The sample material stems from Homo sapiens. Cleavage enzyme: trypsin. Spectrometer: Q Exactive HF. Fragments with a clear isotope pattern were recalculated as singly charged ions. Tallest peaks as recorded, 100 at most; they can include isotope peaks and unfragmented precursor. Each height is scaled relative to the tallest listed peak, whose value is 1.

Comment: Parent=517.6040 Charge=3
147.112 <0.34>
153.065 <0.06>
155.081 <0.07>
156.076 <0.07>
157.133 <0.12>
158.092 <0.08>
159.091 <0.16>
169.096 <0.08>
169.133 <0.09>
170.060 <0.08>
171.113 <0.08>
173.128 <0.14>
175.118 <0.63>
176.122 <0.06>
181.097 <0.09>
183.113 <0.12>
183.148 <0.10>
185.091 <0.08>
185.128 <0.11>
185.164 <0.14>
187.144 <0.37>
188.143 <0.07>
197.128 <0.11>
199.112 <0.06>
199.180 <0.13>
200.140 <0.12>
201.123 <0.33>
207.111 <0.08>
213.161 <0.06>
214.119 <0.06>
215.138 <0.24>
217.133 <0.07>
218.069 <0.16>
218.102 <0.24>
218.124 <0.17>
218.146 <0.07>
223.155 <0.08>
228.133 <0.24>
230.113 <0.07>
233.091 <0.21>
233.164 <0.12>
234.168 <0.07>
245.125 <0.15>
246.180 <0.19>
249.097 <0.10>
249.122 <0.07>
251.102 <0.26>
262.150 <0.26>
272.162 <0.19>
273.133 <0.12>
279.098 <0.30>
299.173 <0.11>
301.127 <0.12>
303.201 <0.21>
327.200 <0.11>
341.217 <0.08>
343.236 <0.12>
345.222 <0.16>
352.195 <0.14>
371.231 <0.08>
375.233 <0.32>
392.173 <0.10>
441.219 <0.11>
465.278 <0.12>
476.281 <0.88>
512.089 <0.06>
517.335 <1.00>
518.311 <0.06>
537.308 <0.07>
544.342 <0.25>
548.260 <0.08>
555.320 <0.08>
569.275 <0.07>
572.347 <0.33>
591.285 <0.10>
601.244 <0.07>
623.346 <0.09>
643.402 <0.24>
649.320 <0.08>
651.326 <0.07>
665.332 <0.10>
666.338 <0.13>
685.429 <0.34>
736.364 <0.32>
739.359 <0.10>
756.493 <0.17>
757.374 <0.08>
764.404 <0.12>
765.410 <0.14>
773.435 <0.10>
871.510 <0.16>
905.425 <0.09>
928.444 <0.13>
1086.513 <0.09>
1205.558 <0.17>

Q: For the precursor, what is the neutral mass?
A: The calculation (m/z − 1.00728) × 3 returns 1549.790 Da.

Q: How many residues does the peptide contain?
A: A total of 13 residues.

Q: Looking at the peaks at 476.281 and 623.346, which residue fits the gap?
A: The gap is 147.065, which matches phenylalanine (F), residue mass 147.068.

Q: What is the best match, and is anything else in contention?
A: {"LTIHYENGFTISR": 0.99}

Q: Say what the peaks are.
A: y4 (476.281), y1 (175.118), a2 (187.144), y3 (375.233), y2 (262.150), b2 (215.138), y10-H2O (1205.558), y2-NH3 (245.125), int TIH (352.195), b8 (928.444), b4 (465.278), b2-H2O (197.128), y5 (623.346), y9 (1086.513), y1-NH3 (158.092), b6 (757.374), y1 13C (176.122)